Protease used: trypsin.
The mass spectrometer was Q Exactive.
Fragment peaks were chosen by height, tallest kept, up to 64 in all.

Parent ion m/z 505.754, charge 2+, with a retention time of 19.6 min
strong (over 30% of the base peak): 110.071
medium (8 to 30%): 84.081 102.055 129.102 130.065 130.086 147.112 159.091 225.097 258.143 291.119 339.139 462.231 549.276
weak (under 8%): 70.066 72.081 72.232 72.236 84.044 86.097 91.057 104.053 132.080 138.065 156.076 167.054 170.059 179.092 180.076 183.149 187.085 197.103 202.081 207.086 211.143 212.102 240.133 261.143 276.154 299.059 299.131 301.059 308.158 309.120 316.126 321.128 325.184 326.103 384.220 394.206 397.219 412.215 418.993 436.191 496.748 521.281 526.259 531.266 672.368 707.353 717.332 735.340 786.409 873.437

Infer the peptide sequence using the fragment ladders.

The precursor ion (m/z 505.754, charge 2+) has a neutral mass of 1009.493 Da.

The y series goes from the C-terminus, and its starting value is water plus a proton (19.018):
y1 147.112: +128.094 = K
y2 276.154: +129.042 = E
y3 462.231: +186.077 = W
y5 672.368: +210.137 = tentatively L/I + P, order unknown
y6 786.409: +114.041 = N
y7 873.437: +87.028 = S
Going from the last y ion to the whole peptide (MH+): 137.06 = H

We read the b series from the N-terminus, starting from a proton (1.007):
b2 225.097: +224.090 = tentatively H + S, order unknown
b3 339.139: +114.042 = N
b4 436.191: +97.052 = P
b5 549.276: +113.085 = L/I
Remaining mass between the last b ion and MH+ - H2O: 443.21 = an open gap

The matched peptide reads HSNPLWEK and has a calculated mass of 1009.498 Da. The steps do not tell L from I, so the letters chosen there are not shown by the ladders.

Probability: 0.99
Ion assignments: 110.071 imm(H), 159.091 imm(W), 147.112 y1, 84.081 imm(K-NH3), 129.102 y1-H2O, 258.143 y2-H2O, 130.086 y1-NH3, 225.097 b2, 339.139 b3, 549.276 b5, 462.231 y3, 102.055 imm(E), 276.154 y2, 70.066 imm(P), 672.368 y5, 86.097 imm(L/I), 321.128 b3-H2O, 873.437 y7, 521.281 a5, 496.748 prec-H2O++, 197.103 a2, 531.266 b5-H2O, 325.184 internal-NPL, 299.131 internal-SNP, 316.126 internal-WE, 211.143 internal-PL, 397.219 internal-PLW, 202.081 internal-SN, 526.259 internal-PLWE, 412.215 internal-SNPL, 436.191 b4, 212.102 internal-NP, 183.149 internal-PL-CO, 207.086 b2-H2O, 786.409 y6, 84.044 imm(E-H2O)